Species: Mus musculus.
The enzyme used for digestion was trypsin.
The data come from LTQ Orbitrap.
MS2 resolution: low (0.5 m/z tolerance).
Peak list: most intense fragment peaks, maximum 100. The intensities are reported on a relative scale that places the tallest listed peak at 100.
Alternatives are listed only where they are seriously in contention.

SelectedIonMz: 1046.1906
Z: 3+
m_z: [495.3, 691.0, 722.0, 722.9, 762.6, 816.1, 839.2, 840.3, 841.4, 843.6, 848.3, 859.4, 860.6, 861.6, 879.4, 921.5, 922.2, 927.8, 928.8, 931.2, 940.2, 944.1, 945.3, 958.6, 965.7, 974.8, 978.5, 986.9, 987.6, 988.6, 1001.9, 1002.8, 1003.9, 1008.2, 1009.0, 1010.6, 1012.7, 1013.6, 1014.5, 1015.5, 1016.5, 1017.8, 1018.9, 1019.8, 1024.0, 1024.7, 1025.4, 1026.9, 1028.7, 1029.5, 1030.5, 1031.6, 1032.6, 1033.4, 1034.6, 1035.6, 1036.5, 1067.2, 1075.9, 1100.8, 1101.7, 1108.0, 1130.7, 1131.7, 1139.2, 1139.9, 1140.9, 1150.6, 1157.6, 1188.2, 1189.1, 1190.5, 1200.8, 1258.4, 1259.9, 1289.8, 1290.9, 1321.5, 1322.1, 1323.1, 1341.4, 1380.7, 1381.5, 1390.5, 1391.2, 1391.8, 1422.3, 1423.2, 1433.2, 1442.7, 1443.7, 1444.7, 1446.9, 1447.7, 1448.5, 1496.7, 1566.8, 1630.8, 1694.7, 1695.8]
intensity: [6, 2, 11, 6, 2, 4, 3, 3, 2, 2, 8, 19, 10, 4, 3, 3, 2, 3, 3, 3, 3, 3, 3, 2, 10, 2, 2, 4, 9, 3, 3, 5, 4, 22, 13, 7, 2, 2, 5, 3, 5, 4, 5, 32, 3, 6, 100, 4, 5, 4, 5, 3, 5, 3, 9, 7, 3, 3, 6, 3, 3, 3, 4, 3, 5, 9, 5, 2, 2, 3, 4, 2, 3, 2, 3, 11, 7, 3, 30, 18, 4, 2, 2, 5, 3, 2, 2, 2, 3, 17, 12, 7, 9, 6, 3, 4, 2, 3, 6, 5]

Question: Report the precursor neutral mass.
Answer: By the relation M = (m/z − 1.00728) × 3, M is 3135.550 Da.

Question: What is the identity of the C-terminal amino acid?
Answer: Lysine [K].

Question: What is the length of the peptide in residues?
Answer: 28 amino acid residues.

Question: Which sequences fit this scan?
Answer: DKNHPAVVM(+15.99)WSVANEPSSALKPAAYYFK [near certain, 99%]

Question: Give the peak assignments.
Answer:
y24++ 1322.1
y27+++ or b9+ 1008.2
y7+ 859.4
y13+ 1442.7
y13+ isotope 1443.7
y13++ 722.0
y7+ isotope 860.6
y26++ 1446.9
y8+ 987.6
b21++ 1139.9
b15++ 848.3
b15+ 1694.7
b4+ 495.3
b15+ isotope 1695.8
y8+ isotope 988.6
b12+ 1380.7

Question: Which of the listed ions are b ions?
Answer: b4, b12, b15 and b21.

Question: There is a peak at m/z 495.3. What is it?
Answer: The ion b4+ gives the peak at m/z 495.3; it corresponds to the first 4 residues (DKNH), charge 1+.